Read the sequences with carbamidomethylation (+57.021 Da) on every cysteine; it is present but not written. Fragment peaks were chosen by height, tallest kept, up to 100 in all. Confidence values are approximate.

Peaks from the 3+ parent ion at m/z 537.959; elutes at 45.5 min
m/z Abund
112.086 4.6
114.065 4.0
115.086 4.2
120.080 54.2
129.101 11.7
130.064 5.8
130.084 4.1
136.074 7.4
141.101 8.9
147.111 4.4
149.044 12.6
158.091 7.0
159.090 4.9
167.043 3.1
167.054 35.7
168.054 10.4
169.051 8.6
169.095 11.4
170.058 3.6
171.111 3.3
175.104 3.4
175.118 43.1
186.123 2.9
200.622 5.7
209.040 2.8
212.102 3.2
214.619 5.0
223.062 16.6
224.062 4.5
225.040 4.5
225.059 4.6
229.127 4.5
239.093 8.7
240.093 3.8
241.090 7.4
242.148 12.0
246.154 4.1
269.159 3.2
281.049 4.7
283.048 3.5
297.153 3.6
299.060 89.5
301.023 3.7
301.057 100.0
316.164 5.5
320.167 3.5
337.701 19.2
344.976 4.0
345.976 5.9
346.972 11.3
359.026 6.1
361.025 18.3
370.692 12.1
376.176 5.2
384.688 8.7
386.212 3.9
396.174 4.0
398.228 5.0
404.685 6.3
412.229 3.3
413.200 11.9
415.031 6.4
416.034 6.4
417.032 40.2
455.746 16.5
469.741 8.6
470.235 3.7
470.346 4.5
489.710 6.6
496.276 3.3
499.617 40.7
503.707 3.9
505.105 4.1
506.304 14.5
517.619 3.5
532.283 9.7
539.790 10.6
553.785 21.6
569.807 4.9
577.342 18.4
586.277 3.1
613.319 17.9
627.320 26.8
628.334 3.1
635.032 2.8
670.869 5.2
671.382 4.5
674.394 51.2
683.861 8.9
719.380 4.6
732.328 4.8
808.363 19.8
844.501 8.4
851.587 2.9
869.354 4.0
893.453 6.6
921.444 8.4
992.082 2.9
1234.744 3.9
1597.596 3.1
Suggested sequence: DRRPNEGLPAFIAR
Confidence in the match: 99%
Mods: none
Formula: C70H114N24O20
Protein match: Putative Sulfite reductase, contains SirA-like domain (NITMOv2_0334, A0A0K2G838)
Location: 538-551
Residues the ladder does not order: P4-N5
Fragment assignments: 120.08 immonium F, 674.39 y6, 175.12 y1, 499.62 y13³⁺, 627.32 b11²⁺, 553.79 b10²⁺, 808.36 b7-NH3, 337.70 y6²⁺, 577.34 y5, 506.30 y4, 413.20 b7²⁺, 532.28 p-NH3³⁺, 683.86 b12²⁺, 384.69 b6²⁺, 469.74 b8²⁺, 844.50 y8, 921.44 b8-NH3, 158.09 y1-NH3, 404.69 b7-NH3²⁺, 316.16 int PAF, 376.18 b6-NH3²⁺, 670.87 y12²⁺, 214.62 b3²⁺, 112.09 immonium R-NH3, 719.38 b13²⁺, 229.13 y2-NH3, 246.15 y2, 320.17 b5²⁺

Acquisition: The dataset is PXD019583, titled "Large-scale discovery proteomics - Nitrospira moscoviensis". Organism: Nitrospira moscoviensis. Recorded for this sample: run type: fraction series; strain: M-1; genome: NZ_CP011801.1; material: cells; medium: NOB mineral salts medium with nitrite; setting: membrane bioreactor, steady state; extract: soluble protein fraction, high pH reversed-phase fractionated; fraction: high pH fraction 5. The enzyme used for digestion was trypsin. Source instrument: Q Exactive.